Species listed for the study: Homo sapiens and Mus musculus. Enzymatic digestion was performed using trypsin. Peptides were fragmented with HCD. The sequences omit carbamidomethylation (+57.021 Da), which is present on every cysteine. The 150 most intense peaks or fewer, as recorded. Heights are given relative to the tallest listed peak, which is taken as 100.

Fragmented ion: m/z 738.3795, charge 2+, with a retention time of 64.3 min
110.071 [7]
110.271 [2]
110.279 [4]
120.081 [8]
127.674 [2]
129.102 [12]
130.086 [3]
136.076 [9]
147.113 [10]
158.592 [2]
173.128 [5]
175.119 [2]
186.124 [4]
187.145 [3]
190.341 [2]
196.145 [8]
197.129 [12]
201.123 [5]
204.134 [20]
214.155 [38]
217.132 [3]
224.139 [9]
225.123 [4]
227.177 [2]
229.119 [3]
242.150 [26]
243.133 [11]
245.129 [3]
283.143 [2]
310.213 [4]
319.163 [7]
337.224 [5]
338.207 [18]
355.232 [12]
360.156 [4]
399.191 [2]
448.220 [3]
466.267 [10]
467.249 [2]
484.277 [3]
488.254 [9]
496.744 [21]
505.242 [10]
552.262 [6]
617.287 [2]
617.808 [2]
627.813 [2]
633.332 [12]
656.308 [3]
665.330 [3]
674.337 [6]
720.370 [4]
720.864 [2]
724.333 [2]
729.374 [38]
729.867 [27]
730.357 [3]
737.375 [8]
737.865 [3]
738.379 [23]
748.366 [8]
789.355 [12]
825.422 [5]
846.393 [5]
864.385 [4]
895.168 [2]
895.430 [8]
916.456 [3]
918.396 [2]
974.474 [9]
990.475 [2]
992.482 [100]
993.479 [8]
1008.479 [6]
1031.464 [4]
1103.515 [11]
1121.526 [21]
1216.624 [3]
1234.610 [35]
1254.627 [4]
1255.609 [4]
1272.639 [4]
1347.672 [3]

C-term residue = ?
The residue is lysine (K).

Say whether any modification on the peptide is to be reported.
None.

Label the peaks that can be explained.
- y1+ +K, 147.113
- y2+ +G, 204.134
- y3+ +D, 319.163
- y4+ +W, 505.242
- y5+ +K, 633.332
- y6+ +D, 748.366
- y7+ +F, 895.430
- y7++, 448.220
- y8+ +P, 992.482
- y8++, 496.744
- y9+ +E, 1121.526
- y10+ +L, 1234.610
- y10++, 617.808
- b2+ +QL, 242.150
- b3+ +L, 355.232
- b4+ +E, 484.277
- b10+, 1272.639
- b11++ +G, 665.330
- y1-H2O+, 129.102
- y1-NH3+, 130.086
- y2-H2O+, 186.124
- y6-H2O+, 730.357
- y8-H2O+, 974.474
- y9-H2O+, 1103.515
- y9-H2O++, 552.262
- b2-H2O+, 224.139
- b2-NH3+, 225.123
- b3-H2O+, 337.224
- b3-NH3+, 338.207
- b4-H2O+, 466.267
- b4-NH3+, 467.249
- b7-H2O+, 825.422
- b10-H2O+, 1254.627
- b10-NH3+, 1255.609
- b10-H2O++, 627.813
- a2+, 214.155
- parent-H2O++, 729.374
- parent++, 738.379
- int PF-CO, 217.132
- int LL, 227.177
- int LE, 243.133
- int PF, 245.129
- int PFD, 360.156
- int PFDK, 488.254
- int PFDKWD, 789.355
- imm F, 120.081
- y8+ M+1, 993.479

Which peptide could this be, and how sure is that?
QLLEPFDKWDGK
ID confidence: firm

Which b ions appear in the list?
b2, b3, b4, b10 and b11.